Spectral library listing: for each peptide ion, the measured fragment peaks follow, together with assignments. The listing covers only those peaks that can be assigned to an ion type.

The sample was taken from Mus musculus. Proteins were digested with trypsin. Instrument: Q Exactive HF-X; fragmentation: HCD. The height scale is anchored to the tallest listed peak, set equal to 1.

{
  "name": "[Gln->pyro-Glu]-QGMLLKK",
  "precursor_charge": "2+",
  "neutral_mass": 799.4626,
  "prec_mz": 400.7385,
  "mz": [84.081, 86.097, 104.053, 129.102, 130.086, 147.113, 242.186, 275.209, 300.101, 385.190, 388.291, 413.185, 501.378],
  "relInt": [0.296, 1.000, 0.298, 0.588, 0.257, 0.325, 0.083, 0.151, 0.094, 0.087, 0.140, 0.060, 0.071],
  "ann": ["imm K-NH3", "imm L/I", "imm M", "y(1)-H2O+", "y(1)-NH3+", "y(1)+", "internal LK", "y(2)+", "b(3)+", "a(4)+", "y(3)+", "b(4)+", "y(4)+"]
}
Chance of being right: 0.98

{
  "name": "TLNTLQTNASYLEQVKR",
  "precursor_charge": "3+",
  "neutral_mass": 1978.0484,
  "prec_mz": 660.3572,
  "mz": [136.076, 175.119, 187.144, 215.139, 216.098, 303.214, 311.171, 329.183, 415.194, 530.342, 709.873, 710.368, 718.878, 772.476, 775.422, 874.459, 882.959, 935.534, 1022.563, 1093.602, 1207.646, 1291.654, 1308.692, 1436.754],
  "relInt": [0.237, 0.363, 1.000, 0.276, 0.200, 0.052, 0.077, 0.103, 0.059, 0.079, 0.104, 0.184, 0.108, 0.105, 0.097, 0.087, 0.091, 0.117, 0.195, 0.088, 0.102, 0.019, 0.153, 0.053],
  "ann": ["imm Y", "y(1)+", "a(2)+", "b(2)+", "internal NT", "y(2)+", "b(3)-H2O+", "b(3)+", "internal QTNA", "y(4)+", "y(12)-H2O++", "y(12)-NH3++", "y(12)++", "y(6)+", "y(13)++", "y(15)-NH3++", "y(15)++", "y(7)+", "y(8)+", "y(9)+", "y(10)+", "y(11)-NH3+", "y(11)+", "y(12)+"]
}
Chance of being right: 0.99

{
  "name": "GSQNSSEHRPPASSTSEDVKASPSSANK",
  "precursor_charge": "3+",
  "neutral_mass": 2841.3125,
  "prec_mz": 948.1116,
  "mz": [244.129, 255.108, 261.155, 332.191, 343.161, 369.150, 387.162, 419.222, 445.242, 474.193, 494.774, 506.254, 540.745, 552.291, 585.298, 586.283, 603.310, 624.793, 668.302, 690.346, 711.820, 753.336, 761.379, 827.327, 889.470, 942.432, 1008.503, 1068.500, 1077.017, 1103.570, 1120.520, 1185.073, 1185.571, 1228.587, 1285.611, 1319.656, 1348.600, 1349.098, 1420.680, 1422.649, 1507.705, 1594.745, 1739.743, 1854.805, 1859.874],
  "relInt": [0.044, 0.049, 0.235, 0.087, 0.021, 0.020, 0.048, 0.068, 0.039, 0.042, 0.083, 0.030, 0.045, 0.029, 0.026, 0.046, 0.386, 0.076, 0.055, 0.257, 0.056, 0.048, 0.394, 0.136, 0.284, 1.000, 0.169, 0.168, 0.288, 0.111, 0.129, 0.119, 0.194, 0.142, 0.164, 0.091, 0.058, 0.105, 0.056, 0.022, 0.045, 0.048, 0.025, 0.092, 0.025],
  "ann": ["y(2)-NH3+", "b(3)-H2O+", "y(2)+", "y(3)+", "internal PASS", "b(4)-H2O+", "b(4)+", "y(4)+", "y(9)++", "b(5)+", "y(10)++", "y(5)+", "b(10)++", "y(11)++", "y(6)-H2O+", "y(6)-NH3+", "y(6)+", "b(12)++", "b(13)++", "y(7)+", "b(14)++", "b(15)-H2O++", "y(8)+", "b(8)+", "y(9)+", "parent-NH3+++", "y(20)++", "b(21)-NH3++", "b(21)++", "y(11)+", "b(22)++", "y(23)++", "y(23)++ isotope", "y(24)++", "y(25)++", "y(13)+", "b(27)++", "b(27)++ isotope", "y(14)+", "b(14)+", "y(15)+", "y(16)+", "b(17)+", "b(18)+", "y(19)+"]
}
Chance of being right: 0.99

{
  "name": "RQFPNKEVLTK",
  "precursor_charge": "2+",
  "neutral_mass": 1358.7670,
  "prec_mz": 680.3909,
  "mz": [129.102, 130.087, 147.113, 230.150, 248.161, 285.166, 361.245, 404.238, 432.236, 450.738, 460.312, 500.276, 556.816, 593.336, 598.330, 671.387, 671.884, 771.425, 883.444, 900.469, 928.543, 999.539, 1084.626, 1112.623],
  "relInt": [0.826, 0.179, 0.499, 0.258, 1.000, 0.173, 0.489, 0.132, 0.523, 0.222, 0.240, 0.175, 0.159, 0.129, 0.127, 0.397, 0.451, 0.189, 0.057, 0.365, 0.077, 0.295, 0.206, 0.440],
  "ann": ["y(1)-H2O+", "y(1)-NH3+", "y(1)+", "y(2)-H2O+", "y(2)+", "b(2)+", "y(3)+", "a(3)+", "b(3)+", "b(7)++", "y(4)+", "b(8)++", "b(9)++", "y(10)-H2O++", "b(10)-H2O++", "parent-H2O++", "parent-NH3++", "b(6)+", "b(7)-NH3+", "b(7)+", "y(8)+", "b(8)+", "a(9)+", "b(9)+"]
}
Chance of being right: 0.99

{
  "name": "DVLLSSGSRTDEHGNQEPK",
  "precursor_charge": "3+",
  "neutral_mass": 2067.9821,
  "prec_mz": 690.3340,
  "mz": [147.113, 187.108, 215.102, 226.155, 244.165, 328.188, 672.334, 771.349, 814.865, 871.406, 927.951, 1260.604, 1611.708],
  "relInt": [0.113, 0.775, 0.765, 0.083, 0.428, 0.407, 0.148, 0.234, 1.000, 0.652, 0.417, 0.020, 0.015],
  "ann": ["y(1)+", "y(3)++", "b(2)+", "y(2)-H2O+", "y(2)+", "b(3)+", "y(6)+", "y(14)++", "y(15)++", "y(16)++", "y(17)++", "b(12)+", "y(15)-NH3+"]
}
Chance of being right: 0.99